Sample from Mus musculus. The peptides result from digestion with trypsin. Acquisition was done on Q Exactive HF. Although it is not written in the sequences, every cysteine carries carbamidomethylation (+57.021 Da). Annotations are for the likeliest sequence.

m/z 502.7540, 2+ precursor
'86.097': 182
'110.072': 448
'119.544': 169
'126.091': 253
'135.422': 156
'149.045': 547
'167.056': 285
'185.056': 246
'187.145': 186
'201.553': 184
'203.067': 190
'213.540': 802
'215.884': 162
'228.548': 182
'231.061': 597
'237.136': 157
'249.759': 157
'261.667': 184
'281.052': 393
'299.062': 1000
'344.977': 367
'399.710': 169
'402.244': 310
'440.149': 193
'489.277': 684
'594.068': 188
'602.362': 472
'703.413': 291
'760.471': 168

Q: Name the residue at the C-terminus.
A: Arginine (R)

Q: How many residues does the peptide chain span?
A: Residues: 9.

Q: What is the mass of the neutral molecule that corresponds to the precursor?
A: From (m/z − 1.00728) × 2 we get 1003.493 Da.

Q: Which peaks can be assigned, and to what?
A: 402.244 y3, 489.277 y4, 602.362 y5, 703.413 y6, 231.061 b2, 203.067 a2, 86.097 imm. L/I, 126.091 imm. K(ac)-NH3

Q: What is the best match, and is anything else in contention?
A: DDATLSGK[+42.0106]R
Est. probability: 99%

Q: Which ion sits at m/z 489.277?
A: The peak at m/z 489.277 comes from y4, that is, the last 4 residues (SGKR), charge 1+.